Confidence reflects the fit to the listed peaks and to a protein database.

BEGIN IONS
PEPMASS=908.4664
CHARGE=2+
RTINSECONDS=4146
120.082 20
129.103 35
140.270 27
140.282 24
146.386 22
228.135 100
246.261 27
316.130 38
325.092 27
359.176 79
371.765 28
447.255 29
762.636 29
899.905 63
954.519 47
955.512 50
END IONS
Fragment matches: 120.082 Imm-F; 129.103 y1-H2O; 228.135 b2; 359.176 b3; 954.519 y9
Potential peptides:
- VQMIFQDPANSLNPNK 0.60
- none of these 0.40
Measured neutral mass: 1814.918 Da

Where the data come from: Proteolytic enzyme: trypsin. Spectra were acquired by HCD fragmentation; the instrument was Orbitrap Fusion.